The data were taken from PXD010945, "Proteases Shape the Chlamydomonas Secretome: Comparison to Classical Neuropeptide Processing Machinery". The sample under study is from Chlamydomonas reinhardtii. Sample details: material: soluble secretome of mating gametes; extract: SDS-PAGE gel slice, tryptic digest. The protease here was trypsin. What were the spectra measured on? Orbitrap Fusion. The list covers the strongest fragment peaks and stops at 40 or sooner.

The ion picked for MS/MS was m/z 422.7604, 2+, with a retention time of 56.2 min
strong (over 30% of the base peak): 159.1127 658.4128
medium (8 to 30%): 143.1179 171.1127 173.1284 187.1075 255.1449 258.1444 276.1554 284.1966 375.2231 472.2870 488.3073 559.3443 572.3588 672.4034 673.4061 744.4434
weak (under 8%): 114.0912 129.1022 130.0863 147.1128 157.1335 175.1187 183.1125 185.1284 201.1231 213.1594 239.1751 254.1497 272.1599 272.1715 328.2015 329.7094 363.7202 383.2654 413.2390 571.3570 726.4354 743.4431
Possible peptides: {"SVVALVEK": 0.99}
Formula: C38H69N9O12
Monoisotopic mass: 843.5066 Da
Share of listed intensity explained: 66%
Cleavages seen: 6 of 7
Source protein: Uncharacterized protein (CHLRE_06g275650v5, A8HVA6)
Organism: Chlamydomonas reinhardtii
Precursor neutral mass: 843.506 Da
Order not fixed by the main ion series: S1-V2
Explained peaks: y1-H2O+ (129.10), y1-NH3+ (130.09), internal-VA-CO (143.12), y1+ (147.11), internal-AL-CO (157.13), a2+ (159.11), internal-VA (171.11), internal-AL (185.13), b2+ (187.11), internal-LV (213.16), y2-H2O+ (258.14), y2+ (276.16), internal-VAL (284.20), y6++ (329.71), y3+ (375.22), internal-VVAL (383.27), internal-ALVE (413.24), y4+ (488.31), y5+ (559.34), y6+ (658.41)